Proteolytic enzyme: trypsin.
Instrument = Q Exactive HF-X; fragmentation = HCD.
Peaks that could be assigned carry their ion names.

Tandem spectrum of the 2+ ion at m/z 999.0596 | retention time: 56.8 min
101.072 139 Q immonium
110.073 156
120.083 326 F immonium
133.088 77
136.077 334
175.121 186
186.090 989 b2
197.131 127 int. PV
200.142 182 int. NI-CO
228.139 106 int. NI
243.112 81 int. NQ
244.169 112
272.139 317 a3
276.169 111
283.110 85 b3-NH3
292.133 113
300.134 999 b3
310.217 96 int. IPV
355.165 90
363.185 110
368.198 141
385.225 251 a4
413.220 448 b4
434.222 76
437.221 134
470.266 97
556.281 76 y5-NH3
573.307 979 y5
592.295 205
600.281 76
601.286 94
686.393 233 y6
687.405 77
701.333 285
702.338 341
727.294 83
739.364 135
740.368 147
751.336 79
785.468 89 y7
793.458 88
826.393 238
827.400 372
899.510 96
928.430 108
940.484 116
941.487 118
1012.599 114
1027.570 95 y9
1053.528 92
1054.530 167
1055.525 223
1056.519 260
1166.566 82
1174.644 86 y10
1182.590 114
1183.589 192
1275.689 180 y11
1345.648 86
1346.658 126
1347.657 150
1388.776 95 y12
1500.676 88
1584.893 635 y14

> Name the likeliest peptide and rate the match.
#1 NANIPVITFNQVLPSNQK 99%

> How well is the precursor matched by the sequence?
Calculation gives m/z 999.0444, hence an error of +15.3 ppm.

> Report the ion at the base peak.
The peak at m/z 300.134 belongs to b3, i.e. the first 3 residues (NAN), charge 1+.

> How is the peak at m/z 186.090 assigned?
m/z 186.090, ion b2, the first 2 residues (NA), charge 1+.